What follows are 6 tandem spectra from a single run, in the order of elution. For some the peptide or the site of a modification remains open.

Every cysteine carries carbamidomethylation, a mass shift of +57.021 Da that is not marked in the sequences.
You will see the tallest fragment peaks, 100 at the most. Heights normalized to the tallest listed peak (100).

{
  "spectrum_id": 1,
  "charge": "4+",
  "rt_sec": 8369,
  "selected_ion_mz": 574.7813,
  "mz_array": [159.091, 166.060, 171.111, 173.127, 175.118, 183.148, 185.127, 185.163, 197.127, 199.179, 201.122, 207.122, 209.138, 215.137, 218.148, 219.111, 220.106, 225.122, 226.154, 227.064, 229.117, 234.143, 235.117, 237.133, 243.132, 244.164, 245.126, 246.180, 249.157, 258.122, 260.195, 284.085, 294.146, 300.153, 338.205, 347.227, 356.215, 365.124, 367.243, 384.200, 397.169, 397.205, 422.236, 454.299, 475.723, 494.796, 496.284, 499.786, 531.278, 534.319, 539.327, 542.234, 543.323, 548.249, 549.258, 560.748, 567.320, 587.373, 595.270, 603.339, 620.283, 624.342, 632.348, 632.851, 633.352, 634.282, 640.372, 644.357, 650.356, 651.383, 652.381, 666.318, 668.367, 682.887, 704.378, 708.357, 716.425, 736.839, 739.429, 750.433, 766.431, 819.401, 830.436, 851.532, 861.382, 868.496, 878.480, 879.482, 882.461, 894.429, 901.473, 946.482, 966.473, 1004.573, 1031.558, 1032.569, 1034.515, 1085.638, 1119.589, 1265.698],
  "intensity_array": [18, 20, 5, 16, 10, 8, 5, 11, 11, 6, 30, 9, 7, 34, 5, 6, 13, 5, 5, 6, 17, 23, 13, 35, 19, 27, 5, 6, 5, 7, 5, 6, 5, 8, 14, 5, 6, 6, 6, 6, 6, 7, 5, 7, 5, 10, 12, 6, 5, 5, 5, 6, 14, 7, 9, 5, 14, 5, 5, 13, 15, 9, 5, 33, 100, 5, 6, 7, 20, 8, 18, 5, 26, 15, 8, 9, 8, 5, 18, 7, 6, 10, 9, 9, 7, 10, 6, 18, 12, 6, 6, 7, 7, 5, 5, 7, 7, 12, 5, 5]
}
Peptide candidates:
* VHFAGEHTAFPHAWIETAM(ox)K - strong, 90%
Modifications: oxidation on M19
Calculated mass: 2295.0895 Da
Explained intensity: 14%
Bonds covered: 9 of 19
Protein match: Amine oxidase (LOC115589981, A0A671U7Z9)
Peak labels: {"Imm-W": 159.091, "a2+": 209.138, "b2+": 237.133, "y2+": 294.146, "b3+": 384.200, "b9++": 475.723, "b10++": 549.258, "y5+": 595.270, "y6-CH4SO+": 644.357, "b12++": 666.318, "y6+": 708.357, "y14-H2O++": 819.401, "y7-CH4SO+": 830.436, "b8-H2O+": 861.382, "y7+": 894.429, "y8-CH4SO+": 901.473}

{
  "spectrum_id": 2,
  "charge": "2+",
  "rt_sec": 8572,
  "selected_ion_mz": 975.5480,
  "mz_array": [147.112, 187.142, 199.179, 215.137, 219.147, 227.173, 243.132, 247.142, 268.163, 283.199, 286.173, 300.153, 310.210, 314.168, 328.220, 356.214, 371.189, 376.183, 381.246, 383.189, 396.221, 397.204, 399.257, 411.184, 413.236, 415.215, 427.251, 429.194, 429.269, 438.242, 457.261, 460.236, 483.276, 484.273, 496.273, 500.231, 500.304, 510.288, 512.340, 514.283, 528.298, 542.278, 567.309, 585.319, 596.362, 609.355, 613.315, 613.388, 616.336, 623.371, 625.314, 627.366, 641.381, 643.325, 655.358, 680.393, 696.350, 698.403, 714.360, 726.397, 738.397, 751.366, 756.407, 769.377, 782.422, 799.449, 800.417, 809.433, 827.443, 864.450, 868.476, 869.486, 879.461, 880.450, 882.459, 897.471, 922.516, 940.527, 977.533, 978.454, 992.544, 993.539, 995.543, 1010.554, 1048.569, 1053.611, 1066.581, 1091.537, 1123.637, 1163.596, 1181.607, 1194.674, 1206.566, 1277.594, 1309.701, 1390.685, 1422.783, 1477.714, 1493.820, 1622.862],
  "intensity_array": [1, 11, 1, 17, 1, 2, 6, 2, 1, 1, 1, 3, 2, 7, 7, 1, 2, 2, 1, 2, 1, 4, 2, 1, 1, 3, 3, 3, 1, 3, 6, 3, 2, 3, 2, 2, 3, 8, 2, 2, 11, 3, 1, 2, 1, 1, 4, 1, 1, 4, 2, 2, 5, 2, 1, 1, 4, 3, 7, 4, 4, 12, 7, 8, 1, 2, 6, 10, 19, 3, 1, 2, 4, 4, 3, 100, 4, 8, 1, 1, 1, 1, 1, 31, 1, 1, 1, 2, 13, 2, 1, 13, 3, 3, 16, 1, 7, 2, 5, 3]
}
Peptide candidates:
* TLLEALDAILPPSRPTDK - strong, 90%
Modifications: none
Calculated mass: 1949.0833 Da
Explained intensity: 75%
Bonds covered: 13 of 17
Peak labels: {"y1+": 147.112, "a2+": 187.142, "int. LL-CO": 199.179, "b2+": 215.137, "int. LL": 227.173, "int. LE": 243.132, "int. ALD": 300.153, "b3-H2O+": 310.210, "int. LEA": 314.168, "b3+": 328.220, "int. LLE": 356.214, "int. ALDA": 371.189, "int. LDAI": 413.236, "int. LLEA": 427.251, "int. EALD": 429.194, "a4+": 429.269, "int. PPSR": 438.242, "b4+": 457.261, "y4+": 460.236, "a5+": 500.304, "b5-H2O+": 510.288, "b5+": 528.298, "a6+": 613.388, "y5+": 616.336, "b6-H2O+": 623.371, "b6+": 641.381, "y12++": 655.358, "b7-H2O+": 738.397, "b7+": 756.407, "a8+": 799.449, "y7+": 800.417, "b8-H2O+": 809.433, "b8+": 827.443, "y16++": 868.476, "y8-H2O+": 879.461, "y8-NH3+": 880.450, "y8+": 897.471, "b9-H2O+": 922.516, "b9+": 940.527, "y9-H2O+": 992.544, "y9-H2O+ iso1": 993.539, "y9+": 1010.554, "b10+": 1053.611, "y10+": 1123.637, "y11+": 1194.674, "y12+": 1309.701, "y13+": 1422.783, "y14+": 1493.820, "y15+": 1622.862}

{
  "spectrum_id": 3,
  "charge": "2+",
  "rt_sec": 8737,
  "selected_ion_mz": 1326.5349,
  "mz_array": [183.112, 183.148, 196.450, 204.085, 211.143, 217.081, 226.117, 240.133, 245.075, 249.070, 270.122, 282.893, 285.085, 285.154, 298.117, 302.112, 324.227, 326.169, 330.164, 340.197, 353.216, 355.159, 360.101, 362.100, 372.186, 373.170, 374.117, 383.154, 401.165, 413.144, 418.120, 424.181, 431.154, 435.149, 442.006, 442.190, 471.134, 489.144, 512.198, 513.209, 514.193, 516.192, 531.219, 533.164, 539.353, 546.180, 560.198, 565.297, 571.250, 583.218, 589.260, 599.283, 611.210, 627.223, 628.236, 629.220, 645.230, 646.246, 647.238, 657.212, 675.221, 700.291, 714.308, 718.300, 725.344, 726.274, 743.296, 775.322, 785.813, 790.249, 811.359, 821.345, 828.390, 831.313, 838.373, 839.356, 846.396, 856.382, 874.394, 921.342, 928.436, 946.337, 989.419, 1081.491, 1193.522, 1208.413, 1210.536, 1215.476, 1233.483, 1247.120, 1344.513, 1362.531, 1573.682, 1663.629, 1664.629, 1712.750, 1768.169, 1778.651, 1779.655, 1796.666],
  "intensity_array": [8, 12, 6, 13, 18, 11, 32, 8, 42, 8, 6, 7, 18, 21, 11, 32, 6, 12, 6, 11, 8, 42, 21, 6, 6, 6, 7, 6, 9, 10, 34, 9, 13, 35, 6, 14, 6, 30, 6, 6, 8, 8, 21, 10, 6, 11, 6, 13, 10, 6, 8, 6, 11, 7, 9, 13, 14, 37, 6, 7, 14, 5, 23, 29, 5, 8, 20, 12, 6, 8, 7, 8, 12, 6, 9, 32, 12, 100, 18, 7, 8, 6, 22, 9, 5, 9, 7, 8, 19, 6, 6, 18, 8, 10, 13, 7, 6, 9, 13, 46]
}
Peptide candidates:
* LGNMDDPLPQESFEGVDEDEWDD - very strong, 99%
Modifications: none
Calculated mass: 2651.0493 Da
Explained intensity: 51%
Bonds covered: 11 of 22
Protein match: Coronin (CORO7, A0A671Y994)
Peak labels: {"y2+": 249.070, "b3+": 285.154, "int. DPL": 326.169, "int. PQE": 355.159, "int. DED": 360.101, "int. MDD": 362.100, "int. EDE": 374.117, "int. EGVD": 401.165, "int. DEW-H2O": 413.144, "int. DEW": 431.154, "y3+": 435.149, "int. PQES": 442.190, "int. DEDE": 489.144, "b5-H2O+": 513.209, "b5-NH3+": 514.193, "b5+": 531.219, "y4-H2O+": 546.180, "int. EDEW": 560.198, "int. PLPQE": 565.297, "int. PQESF": 589.260, "b6-H2O+": 628.236, "b6-NH3+": 629.220, "b6+": 646.246, "int. PQESFE": 718.300, "b7-NH3+": 726.274, "b7+": 743.296, "y6-H2O+": 790.249, "a8+": 828.390, "b8-H2O+": 838.373, "b8-NH3+": 839.356, "b8+": 856.382, "b10+": 1081.491, "y10+": 1208.413, "b11+": 1210.536, "b14+": 1573.682, "b16-NH3+": 1712.750, "y15-H2O+": 1778.651, "y15-NH3+": 1779.655, "y15+": 1796.666}

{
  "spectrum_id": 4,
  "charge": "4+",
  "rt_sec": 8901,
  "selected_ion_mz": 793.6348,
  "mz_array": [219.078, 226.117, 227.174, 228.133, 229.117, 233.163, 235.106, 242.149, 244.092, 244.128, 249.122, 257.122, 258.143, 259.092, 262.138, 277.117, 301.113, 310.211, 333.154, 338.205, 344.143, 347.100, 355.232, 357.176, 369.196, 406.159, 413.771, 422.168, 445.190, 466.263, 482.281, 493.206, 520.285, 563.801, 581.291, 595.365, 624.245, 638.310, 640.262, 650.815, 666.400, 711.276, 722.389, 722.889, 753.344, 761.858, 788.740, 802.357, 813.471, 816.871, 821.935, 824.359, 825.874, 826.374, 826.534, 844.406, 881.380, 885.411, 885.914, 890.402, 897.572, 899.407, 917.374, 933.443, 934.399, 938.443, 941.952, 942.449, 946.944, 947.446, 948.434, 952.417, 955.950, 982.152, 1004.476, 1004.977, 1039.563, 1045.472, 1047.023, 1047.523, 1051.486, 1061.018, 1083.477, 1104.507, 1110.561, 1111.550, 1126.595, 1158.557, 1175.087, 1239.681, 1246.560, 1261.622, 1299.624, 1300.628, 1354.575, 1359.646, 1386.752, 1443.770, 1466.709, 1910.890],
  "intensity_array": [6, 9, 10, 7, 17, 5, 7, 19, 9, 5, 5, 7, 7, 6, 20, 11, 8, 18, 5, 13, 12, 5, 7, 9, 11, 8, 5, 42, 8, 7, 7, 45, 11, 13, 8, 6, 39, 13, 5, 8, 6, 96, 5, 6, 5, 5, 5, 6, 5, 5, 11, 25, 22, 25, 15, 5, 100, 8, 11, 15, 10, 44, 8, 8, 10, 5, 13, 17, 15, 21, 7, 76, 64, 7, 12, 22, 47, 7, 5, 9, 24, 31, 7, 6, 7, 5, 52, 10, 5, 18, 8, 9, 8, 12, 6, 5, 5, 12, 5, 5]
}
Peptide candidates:
* DLDTNKDDKLSFEEFLPLVAGLSMACDK - very strong, 99%
Modifications: only the fixed ones
Calculated mass: 3170.5152 Da
Explained intensity: 63%
Bonds covered: 20 of 27
Peak labels: {"int. SM": 219.078, "int. VAG": 228.133, "b2+": 229.117, "int. SF": 235.106, "int. AGL": 242.149, "y2-H2O+": 244.128, "int. FE-CO": 249.122, "int. GLS": 258.143, "int. EE": 259.092, "y2+": 262.138, "int. FE": 277.117, "int. PLV": 310.211, "b3+": 344.143, "int. ACD": 347.100, "int. FEE": 406.159, "y3+": 422.168, "b4+": 445.190, "y4+": 493.206, "y5+": 624.245, "y6+": 711.276, "b7+": 802.357, "b14-H2O++": 816.871, "y7+": 824.359, "b14++": 825.874, "b14++ iso1": 826.374, "y8+": 881.380, "b15-H2O++": 890.402, "b15++": 899.407, "b8+": 917.374, "y9-H2O+": 934.399, "b16-H2O++": 946.944, "b16-H2O++ iso1": 947.446, "y9+": 952.417, "b16++": 955.950, "b17++": 1004.476, "b17++ iso1": 1004.977, "b9+": 1045.472, "y10+": 1051.486, "b18++": 1061.018, "b19++": 1110.561, "b10+": 1158.557, "y12+": 1261.622, "b16+": 1910.890}

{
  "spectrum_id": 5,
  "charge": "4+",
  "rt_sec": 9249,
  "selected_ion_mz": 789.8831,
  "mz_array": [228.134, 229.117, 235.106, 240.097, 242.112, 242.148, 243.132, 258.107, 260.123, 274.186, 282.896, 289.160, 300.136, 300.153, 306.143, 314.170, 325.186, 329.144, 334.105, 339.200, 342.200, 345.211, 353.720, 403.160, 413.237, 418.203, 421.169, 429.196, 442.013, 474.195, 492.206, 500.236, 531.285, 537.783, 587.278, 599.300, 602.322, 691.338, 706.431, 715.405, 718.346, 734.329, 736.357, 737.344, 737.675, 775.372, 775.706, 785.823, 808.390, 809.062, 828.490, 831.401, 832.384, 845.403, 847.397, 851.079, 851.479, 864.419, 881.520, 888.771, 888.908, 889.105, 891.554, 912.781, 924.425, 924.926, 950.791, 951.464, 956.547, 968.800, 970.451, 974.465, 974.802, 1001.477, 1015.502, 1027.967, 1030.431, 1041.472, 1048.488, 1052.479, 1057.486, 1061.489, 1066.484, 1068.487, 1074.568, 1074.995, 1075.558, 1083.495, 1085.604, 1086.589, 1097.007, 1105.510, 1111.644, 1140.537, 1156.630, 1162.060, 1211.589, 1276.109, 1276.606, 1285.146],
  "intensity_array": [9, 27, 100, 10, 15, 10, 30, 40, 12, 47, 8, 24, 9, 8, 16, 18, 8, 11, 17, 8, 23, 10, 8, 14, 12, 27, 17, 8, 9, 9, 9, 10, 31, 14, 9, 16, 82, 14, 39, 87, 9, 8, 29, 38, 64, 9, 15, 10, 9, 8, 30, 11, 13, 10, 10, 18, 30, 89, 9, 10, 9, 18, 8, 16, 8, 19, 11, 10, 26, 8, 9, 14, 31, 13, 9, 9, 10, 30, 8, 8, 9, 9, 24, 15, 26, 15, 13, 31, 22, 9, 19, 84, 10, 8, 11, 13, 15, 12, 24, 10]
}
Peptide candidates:
* (ac)-MSTSKPNMSDLGQSLYAM(ox)AEQLIALENR - very weak, 35%
* (ac)-MSTSKPNM(ox)SDLGQSLYAMAEQLIALENR - very weak, 30%
* (ac)-M(ox)STSKPNMSDLGQSLYAMAEQLIALENR - very weak, 25%
These differ only in where the modification sits.
Protein match: Complement C1q-like protein 4 (LOC115589657, A0A671W0R3)
Peak labels, taking the likeliest candidate: {"y2+": 289.160, "b6-NH3++": 329.144, "y3+": 418.203, "y4+": 531.285, "y5+": 602.322, "y6+": 715.405, "y7+": 828.490, "y8+": 956.547, "y10+": 1156.630}

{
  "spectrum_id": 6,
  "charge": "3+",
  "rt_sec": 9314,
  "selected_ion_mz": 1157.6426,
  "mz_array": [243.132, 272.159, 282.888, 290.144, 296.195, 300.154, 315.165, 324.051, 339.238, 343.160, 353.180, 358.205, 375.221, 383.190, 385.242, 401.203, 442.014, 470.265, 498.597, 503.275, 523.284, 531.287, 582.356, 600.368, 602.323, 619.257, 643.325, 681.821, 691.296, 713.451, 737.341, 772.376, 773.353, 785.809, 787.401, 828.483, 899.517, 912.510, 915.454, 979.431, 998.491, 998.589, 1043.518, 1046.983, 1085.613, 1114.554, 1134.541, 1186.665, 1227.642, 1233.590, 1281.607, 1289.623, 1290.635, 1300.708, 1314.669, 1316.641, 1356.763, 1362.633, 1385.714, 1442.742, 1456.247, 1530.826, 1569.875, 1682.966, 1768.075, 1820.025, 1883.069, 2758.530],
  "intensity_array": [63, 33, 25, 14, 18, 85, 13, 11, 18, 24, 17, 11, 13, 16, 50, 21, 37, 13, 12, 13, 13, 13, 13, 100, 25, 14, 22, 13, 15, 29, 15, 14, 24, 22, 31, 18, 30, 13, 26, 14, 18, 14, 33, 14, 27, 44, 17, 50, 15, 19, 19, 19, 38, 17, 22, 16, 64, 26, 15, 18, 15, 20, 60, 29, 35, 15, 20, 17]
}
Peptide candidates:
* IEGITEEFSNLELLSLINVGLTSVADIPKLDK - strong, 90%
Modifications: none
Calculated mass: 3469.8807 Da
Explained intensity: 45%
Bonds covered: 17 of 31
Protein match: Acidic leucine-rich nuclear phosphoprotein 32 family member (LOC115590221, A0A671UQS4)
Peak labels: {"b2+": 243.132, "a3+": 272.159, "b3+": 300.154, "int. SNL": 315.165, "int. IPK": 339.238, "y3+": 375.221, "int. EGIT": 401.203, "y5-H2O+": 582.356, "y5+": 600.368, "b6+": 643.325, "y6+": 713.451, "y7+": 828.483, "y8+": 899.517, "y9+": 998.589, "y10+": 1085.613, "y11+": 1186.665, "b11+": 1233.590, "y13+": 1356.763, "b12+": 1362.633, "y15+": 1569.875, "y16+": 1682.966, "y18+": 1883.069}

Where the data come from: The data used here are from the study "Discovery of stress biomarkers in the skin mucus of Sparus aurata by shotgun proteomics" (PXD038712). This sample is of Sparus aurata origin. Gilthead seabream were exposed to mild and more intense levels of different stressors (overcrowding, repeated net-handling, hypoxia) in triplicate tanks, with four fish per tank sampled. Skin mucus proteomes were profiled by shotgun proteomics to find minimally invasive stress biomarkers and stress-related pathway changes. Experimental condition: material: skin mucus; treatment: repeated net-handling. Protease: trypsin. Spectrometer: Q Exactive.